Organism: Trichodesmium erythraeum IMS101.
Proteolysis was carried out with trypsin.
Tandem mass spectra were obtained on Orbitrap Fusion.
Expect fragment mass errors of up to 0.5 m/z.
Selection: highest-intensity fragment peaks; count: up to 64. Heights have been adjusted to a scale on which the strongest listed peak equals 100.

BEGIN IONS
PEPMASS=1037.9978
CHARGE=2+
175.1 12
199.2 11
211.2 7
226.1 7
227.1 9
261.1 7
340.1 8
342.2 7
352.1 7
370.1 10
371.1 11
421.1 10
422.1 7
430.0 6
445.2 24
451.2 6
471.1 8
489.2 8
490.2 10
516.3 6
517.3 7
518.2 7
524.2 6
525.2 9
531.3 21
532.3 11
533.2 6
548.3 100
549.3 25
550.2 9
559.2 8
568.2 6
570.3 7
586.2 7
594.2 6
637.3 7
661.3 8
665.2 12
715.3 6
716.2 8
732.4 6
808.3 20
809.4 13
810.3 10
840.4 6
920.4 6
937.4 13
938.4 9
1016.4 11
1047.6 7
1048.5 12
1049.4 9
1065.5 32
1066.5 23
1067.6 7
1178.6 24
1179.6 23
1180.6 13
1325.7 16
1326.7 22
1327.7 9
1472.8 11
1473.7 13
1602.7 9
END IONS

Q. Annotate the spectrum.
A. y1 175.1; b2-NH3 199.2; b4-NH3 370.1; y3 451.2; y8-H2O²⁺ 524.2; y4-NH3 531.3; y4 548.3; y4 iso1 549.3; b6-NH3 586.2; y5 661.3; b7-H2O 732.4; y6 808.3; y6 iso1 809.4; y7-NH3 920.4; y7 937.4; y7 iso1 938.4; y8-H2O 1047.6; y8-NH3 1048.5; y8-NH3 iso1 1049.4; y8 1065.5; y8 iso1 1066.5; y9 1178.6; y10 1325.7; y11 1472.8

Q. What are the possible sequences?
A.
* SQGNSEFFIQEFIPFER 99%

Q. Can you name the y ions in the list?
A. y1, y3, y4, y5, y6, y7, y8, y9, y10 and y11.

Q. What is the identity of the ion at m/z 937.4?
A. m/z 937.4 is due to y7, that is, the last 7 residues (EFIPFER), charge 1+.